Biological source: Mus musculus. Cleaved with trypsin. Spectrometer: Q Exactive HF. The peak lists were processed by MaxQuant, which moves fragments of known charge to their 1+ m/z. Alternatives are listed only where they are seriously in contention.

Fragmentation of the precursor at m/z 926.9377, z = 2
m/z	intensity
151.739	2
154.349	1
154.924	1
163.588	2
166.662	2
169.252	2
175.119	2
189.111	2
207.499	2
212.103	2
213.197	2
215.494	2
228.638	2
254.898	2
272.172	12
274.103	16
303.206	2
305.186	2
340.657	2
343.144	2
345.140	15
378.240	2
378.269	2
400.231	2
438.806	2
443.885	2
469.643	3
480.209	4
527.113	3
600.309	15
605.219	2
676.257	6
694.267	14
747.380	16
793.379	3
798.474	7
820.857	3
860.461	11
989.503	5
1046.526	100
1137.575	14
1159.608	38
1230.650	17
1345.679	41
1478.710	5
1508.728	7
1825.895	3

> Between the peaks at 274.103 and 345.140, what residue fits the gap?
Subtraction gives 71.037, which matches the residue mass of alanine (A) (71.037).

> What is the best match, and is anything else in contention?
- TGDAYDAIGELFAEQPR (0.99)

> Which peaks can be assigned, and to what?
175.119 (y1); 272.172 (y2); 274.103 (b3); 345.140 (b4); 400.231 (y3); 600.309 (y5); 605.219 (b6-H2O); 676.257 (b7-H2O); 694.267 (b7); 747.380 (y6); 860.461 (y7); 989.503 (y8); 1046.526 (y9); 1159.608 (y10); 1230.650 (y11); 1345.679 (y12); 1508.728 (y13)

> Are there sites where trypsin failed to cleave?
None were missed.

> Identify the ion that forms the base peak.
m/z 1046.526 represents y9, namely the last 9 residues (GELFAEQPR), charge 1+.

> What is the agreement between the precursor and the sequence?
Calculated m/z: 926.9392; error: -1.7 ppm.